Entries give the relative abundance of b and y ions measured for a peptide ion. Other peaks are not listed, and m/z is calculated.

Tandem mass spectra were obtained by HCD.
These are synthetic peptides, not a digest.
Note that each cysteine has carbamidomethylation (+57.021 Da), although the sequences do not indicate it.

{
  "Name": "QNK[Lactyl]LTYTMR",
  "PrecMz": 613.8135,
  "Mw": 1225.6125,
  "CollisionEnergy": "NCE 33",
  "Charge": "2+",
  "mz": [175.12, 243.11, 306.16, 407.21, 443.22, 570.27, 671.32, 784.40, 984.52, 1098.56],
  "intensity": [35, 11, 7, 19, 9, 29, 100, 66, 33, 9],
  "assignment": ["y1", "b2", "y2", "y3", "b3", "y4", "y5", "y6", "y7", "y8"]
}

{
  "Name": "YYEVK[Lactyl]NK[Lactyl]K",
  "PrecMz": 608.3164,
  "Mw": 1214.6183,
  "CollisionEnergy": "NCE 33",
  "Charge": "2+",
  "mz": [147.11, 327.13, 331.20, 347.23, 380.73, 445.25, 456.18, 461.27, 526.78, 661.39, 760.46, 889.50, 1052.56],
  "intensity": [22, 39, 3, 27, 4, 2, 17, 42, 2, 56, 58, 100, 28],
  "assignment": ["y1", "b2", "y4^2+", "y2", "y5^2+", "y6^2+", "b3", "y3", "y7^2+", "y4", "y5", "y6", "y7"]
}

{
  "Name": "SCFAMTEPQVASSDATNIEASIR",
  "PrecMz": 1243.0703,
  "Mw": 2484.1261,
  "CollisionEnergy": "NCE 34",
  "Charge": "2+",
  "mz": [175.12, 248.07, 288.20, 395.14, 466.18, 974.53, 1263.62, 1334.65, 1658.83],
  "intensity": [100, 28, 21, 33, 37, 40, 24, 34, 75],
  "assignment": ["y1", "b2", "y2", "b3", "b4", "y9", "y12", "y13", "y16"]
}

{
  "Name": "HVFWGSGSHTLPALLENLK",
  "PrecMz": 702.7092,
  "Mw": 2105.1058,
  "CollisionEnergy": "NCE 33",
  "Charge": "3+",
  "mz": [147.11, 237.13, 260.20, 374.24, 384.20, 449.27, 498.23, 503.28, 548.75, 605.29, 616.37, 624.87, 689.34, 729.45, 745.88, 768.92, 800.49, 858.39, 861.96, 897.54, 935.50, 985.03, 995.45, 1010.62, 1111.67, 1209.58, 1248.73],
  "intensity": [23, 81, 15, 15, 8, 8, 26, 13, 37, 8, 10, 5, 11, 9, 9, 5, 9, 19, 11, 100, 24, 6, 4, 19, 18, 10, 5],
  "assignment": ["y1", "b2", "y2", "y3", "b3", "y8^2+", "b9^2+", "y4", "b10^2+", "b11^2+", "y5", "y11^2+", "b13^2+", "y6", "b14^2+", "y15^2+", "y7", "b8", "y16^2+", "y8", "y17^2+", "y18^2+", "b9", "y9", "y10", "b11", "y11"]
}

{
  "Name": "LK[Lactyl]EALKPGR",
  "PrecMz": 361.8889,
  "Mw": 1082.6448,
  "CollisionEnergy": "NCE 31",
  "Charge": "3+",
  "mz": [165.10, 175.12, 222.13, 229.15, 232.14, 285.69, 314.21, 321.21, 329.19, 385.73, 443.25, 455.27, 457.29, 485.79, 514.29, 570.37, 627.37, 641.41, 770.45],
  "intensity": [27, 100, 1, 8, 14, 1, 13, 3, 81, 23, 13, 1, 9, 49, 27, 6, 2, 5, 1],
  "assignment": ["y3^2+", "y1", "b3^2+", "y4^2+", "y2", "y5^2+", "b2", "y6^2+", "y3", "y7^2+", "b3", "b8^2+", "y4", "y8^2+", "b4", "y5", "b5", "y6", "y7"]
}

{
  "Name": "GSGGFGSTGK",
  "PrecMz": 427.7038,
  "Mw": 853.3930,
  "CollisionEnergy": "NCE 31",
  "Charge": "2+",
  "mz": [145.06, 147.11, 202.08, 204.13, 259.10, 298.66, 305.18, 327.17, 355.68, 392.21, 406.17, 449.24, 550.23, 596.30, 653.33, 710.35, 797.38],
  "intensity": [50, 53, 12, 15, 9, 15, 17, 5, 6, 26, 18, 69, 1, 28, 33, 100, 1],
  "assignment": ["b2", "y1", "b3", "y2", "b4", "y6^2+", "y3", "y7^2+", "y8^2+", "y4", "b5", "y5", "b7", "y6", "y7", "y8", "y9"]
}

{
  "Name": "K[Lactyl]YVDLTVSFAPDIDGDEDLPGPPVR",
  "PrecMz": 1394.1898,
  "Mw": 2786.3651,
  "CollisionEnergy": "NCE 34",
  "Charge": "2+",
  "mz": [175.12, 364.19, 735.45, 1591.76],
  "intensity": [100, 43, 79, 70],
  "assignment": ["y1", "b2", "y7", "y15"]
}

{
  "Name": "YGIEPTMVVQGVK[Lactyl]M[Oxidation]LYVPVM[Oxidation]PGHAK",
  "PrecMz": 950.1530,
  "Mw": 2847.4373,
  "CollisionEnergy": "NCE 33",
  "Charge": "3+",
  "mz": [147.11, 221.09, 334.18, 355.21, 426.72, 463.22, 509.28, 656.32, 837.44, 852.44, 891.43, 951.51, 1193.62],
  "intensity": [28, 29, 26, 9, 12, 14, 100, 14, 10, 97, 13, 68, 29],
  "assignment": ["y1", "b2", "b3", "y3", "y8^2+", "b4", "y5", "y6", "y14^2+", "y8", "b8", "y9", "y21^2+"]
}

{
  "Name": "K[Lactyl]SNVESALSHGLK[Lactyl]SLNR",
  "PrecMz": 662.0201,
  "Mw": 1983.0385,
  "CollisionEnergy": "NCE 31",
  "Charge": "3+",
  "mz": [175.12, 288.16, 289.16, 402.20, 489.28, 494.75, 498.78, 501.27, 542.30, 563.28, 591.79, 598.84, 630.31, 634.36, 677.88, 689.39, 742.40, 788.38, 791.93, 802.48, 848.45, 848.95, 859.50, 892.47, 996.56, 1083.59, 1196.67, 1267.71, 1354.74, 1483.79],
  "intensity": [98, 90, 21, 81, 47, 7, 83, 26, 38, 26, 29, 33, 9, 47, 46, 28, 66, 5, 94, 32, 5, 46, 100, 67, 55, 31, 3, 12, 33, 4],
  "assignment": ["y1", "b2", "y2", "b3", "y4", "b9^2+", "y8^2+", "b4", "y9^2+", "b10^2+", "b11^2+", "y10^2+", "b5", "y11^2+", "y12^2+", "y5", "y13^2+", "b7", "y14^2+", "y6", "b15^2+", "y15^2+", "y7", "y16^2+", "y8", "y9", "y10", "y11", "y12", "y13"]
}